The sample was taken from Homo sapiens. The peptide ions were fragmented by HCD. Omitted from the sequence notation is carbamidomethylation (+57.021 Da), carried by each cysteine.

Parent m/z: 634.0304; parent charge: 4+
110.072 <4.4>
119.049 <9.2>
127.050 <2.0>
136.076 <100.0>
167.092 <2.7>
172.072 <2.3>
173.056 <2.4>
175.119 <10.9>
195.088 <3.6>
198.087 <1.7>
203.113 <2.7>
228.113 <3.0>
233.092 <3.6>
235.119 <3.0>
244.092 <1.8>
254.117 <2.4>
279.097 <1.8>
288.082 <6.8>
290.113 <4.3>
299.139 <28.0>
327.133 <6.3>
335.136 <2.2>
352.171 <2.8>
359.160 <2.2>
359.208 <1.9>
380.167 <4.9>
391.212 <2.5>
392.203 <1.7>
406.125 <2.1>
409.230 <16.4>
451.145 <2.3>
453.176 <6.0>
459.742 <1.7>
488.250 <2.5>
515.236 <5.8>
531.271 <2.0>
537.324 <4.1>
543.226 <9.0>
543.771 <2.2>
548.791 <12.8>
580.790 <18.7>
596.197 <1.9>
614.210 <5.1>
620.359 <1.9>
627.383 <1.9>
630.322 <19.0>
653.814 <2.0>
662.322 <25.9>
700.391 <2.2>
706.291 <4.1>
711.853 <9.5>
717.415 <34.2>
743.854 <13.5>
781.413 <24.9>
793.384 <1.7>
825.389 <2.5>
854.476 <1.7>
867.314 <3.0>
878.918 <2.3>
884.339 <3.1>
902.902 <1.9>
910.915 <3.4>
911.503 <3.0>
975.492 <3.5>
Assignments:
175.119  y1 +R
409.230  y3 +PH
537.324  y4 +K
781.413  y6 +PM(+15.99)
391.212  y6(2+)
459.742  y7(2+) +H
975.492  y8 +G
488.250  y8(2+)
580.790  y10(2+) +GQ
662.322  y11(2+) +Y
743.854  y12(2+) +Y
825.389  y13(2+) +Y
910.915  y15(2+) +GN
327.133  b2 +YY
614.210  b5 +DGD
884.339  b8 +VGN
392.203  y3-NH3
620.359  y5-CH4SO
717.415  y6-CH4SO
359.208  y6-CH4SO(2+)
854.476  y7-CH4SO
543.771  y9-NH3(2+)
548.791  y10-CH4SO(2+)
630.322  y11-CH4SO(2+)
653.814  y11-NH3(2+)
711.853  y12-CH4SO(2+)
793.384  y13-CH4SO(2+)
878.918  y15-CH4SO(2+)
596.197  b5-H2O
867.314  b8-NH3
299.139  a2
167.092  int. GH-CO
172.072  int. GN
173.056  int. DG
195.088  int. GH
235.119  int. HP
279.097  int. YD
288.082  int. DGD
335.136  int. GNY
380.167  int. GQGH
451.145  int. YDGD
110.072  immonium H
136.076  immonium Y
Rank 1: YYDGDVGNYYYGQGHPM(+15.99)KPHR (99%)
Theoretical neutral mass: 2532.0917 Da | Error: +0.3 ppm | Cleavages seen: 13 of 20 | Organism: Homo sapiens | Residues whose order the peaks leave open: D3-D5, G7-N8, G12-Q13, P16-M17, P19-H20